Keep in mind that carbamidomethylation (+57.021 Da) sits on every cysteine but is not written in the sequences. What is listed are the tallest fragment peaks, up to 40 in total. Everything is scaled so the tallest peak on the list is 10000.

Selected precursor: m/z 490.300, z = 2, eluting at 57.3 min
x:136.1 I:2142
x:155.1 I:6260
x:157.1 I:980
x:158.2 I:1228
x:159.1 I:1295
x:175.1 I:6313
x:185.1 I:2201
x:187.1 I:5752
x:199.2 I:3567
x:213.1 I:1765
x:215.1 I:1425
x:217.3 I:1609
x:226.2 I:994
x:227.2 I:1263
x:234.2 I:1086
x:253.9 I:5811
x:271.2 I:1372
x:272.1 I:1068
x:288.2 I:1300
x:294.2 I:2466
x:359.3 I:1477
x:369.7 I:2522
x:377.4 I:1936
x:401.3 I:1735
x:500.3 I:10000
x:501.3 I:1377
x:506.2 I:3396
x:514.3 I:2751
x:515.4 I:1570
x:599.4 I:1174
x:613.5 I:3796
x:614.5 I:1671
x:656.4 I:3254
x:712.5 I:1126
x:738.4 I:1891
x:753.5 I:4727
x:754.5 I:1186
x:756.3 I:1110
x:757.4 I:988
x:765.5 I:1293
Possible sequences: {"LLPGVPLDR": "firm, 99%"}
Modifications: none | Formula: C45H78N12O12 | Calculated monoisotopic mass: 978.5862 Da | Source protein: glycogen phosphorylase (MSMEG_4915, A0R1Y2) | Protein positions: 352-360 | Observed mass: 978.585 Da
Annotated peaks: 175.1 (y1 +R); 500.3 (y4 +PLD); 599.4 (y5 +V); 656.4 (y6 +G); 753.5 (y7 +P); 377.4 (y7++); 227.2 (b2 +LL); 157.1 (y1-H2O); 158.2 (y1-NH3); 199.2 (a2); 501.3 (y4 M+1); 754.5 (y7 M+1)

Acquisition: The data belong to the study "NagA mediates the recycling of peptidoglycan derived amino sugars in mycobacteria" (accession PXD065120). The sample analysed here came from Mycolicibacterium smegmatis. Sample conditions: material: whole cells; medium: Middlebrook 7H9; time: mid-exponential phase (OD600 0.8); genotype: nagA deletion mutant. The enzyme used for digestion was trypsin. For these measurements the instrument was Orbitrap Fusion. Fragments were measured at unit resolution, so match them within 0.5 m/z.